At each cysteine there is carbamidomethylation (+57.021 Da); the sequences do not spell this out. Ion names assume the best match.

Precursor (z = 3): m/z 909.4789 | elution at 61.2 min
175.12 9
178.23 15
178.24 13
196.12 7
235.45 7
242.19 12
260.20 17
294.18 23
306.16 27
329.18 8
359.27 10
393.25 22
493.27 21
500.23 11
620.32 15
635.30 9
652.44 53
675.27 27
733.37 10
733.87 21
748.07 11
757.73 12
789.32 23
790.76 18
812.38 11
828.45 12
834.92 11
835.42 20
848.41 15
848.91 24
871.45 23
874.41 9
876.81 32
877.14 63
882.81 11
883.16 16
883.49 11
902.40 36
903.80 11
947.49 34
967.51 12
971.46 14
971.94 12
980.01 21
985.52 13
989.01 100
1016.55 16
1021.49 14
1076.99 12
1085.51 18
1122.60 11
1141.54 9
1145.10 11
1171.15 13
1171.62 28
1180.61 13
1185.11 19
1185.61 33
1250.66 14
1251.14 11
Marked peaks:
260.20  y2
359.27  y3
652.44  y6
675.27  b6
789.32  b7
902.40  b8
500.23  b9(2+)
834.92  b15(2+)
947.49  b17(2+)
242.19  y2-H2O
989.01  b18-H3PO4(2+)
874.41  a8
876.81  p-H3PO4(3+)
903.80  p-NH3(3+)
294.18  internal PPV
393.25  internal PPVV
835.42  b15(2+) isotope
877.14  p-H3PO4(3+) isotope
Interpretation: SSNRDDNLPLTEAVRPKT[Phospho]PPVVIK
Posterior probability: 90%
Modified residues: phosphorylation on T18
Calculated mass: 2725.4164 Da
Mass error: -0.6 ppm
Explained intensity: 45%
Source protein: Synapse-associated protein 1 (Syap1, Q9D5V6)
Protein positions: 245-268
Organism: Mus musculus
Neutral mass: 2725.415 Da
Residues whose order the peaks leave open: S1-D6, L10-R15, P16-K17, P19-V21, I23-K24

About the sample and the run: Source organism: Mus musculus. Experimental condition: strain: C57; material: sensorimotor cortex homogenate; treatment: alpha-synuclein preformed fibrils; time: 3 months post-injection; extract: phosphopeptide enrichment (PolyMAC). The sample was digested using trypsin. Fragment spectra were generated by HCD and measured on Orbitrap Fusion Lumos.